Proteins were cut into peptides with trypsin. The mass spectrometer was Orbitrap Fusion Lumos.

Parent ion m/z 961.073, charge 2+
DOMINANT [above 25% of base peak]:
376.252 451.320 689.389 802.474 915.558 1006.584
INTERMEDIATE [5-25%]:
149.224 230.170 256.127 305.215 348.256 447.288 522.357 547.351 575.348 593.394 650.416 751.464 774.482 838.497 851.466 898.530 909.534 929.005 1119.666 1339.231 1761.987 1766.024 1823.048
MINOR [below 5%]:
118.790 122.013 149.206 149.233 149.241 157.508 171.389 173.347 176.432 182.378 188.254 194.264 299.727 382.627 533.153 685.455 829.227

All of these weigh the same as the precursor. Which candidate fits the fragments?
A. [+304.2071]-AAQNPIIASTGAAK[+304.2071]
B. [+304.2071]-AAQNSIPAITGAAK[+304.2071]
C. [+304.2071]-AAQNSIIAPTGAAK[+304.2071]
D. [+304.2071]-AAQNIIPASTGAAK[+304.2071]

Option D. Matched b and y ions per candidate: 11 for A, 9 for B, 9 for C and 15 for D.

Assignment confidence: almost certain, 99%
Ion assignments: 256.13 = PAS internal | 305.22 = whole tag | 348.26 = a1 | 376.25 = b1 | 447.29 = b2 | 451.32 = y1 | 522.36 = y2 | 547.35 = a3 | 575.35 = b3 | 593.39 = y3 | 650.42 = y4 | 689.39 = b4 | 751.46 = y5 | 774.48 = a5 | 802.47 = b5 | 838.50 = y6 | 898.53 = b6-NH3 | 909.53 = y7 | 915.56 = b6 | 1006.58 = y8 | 1119.67 = y9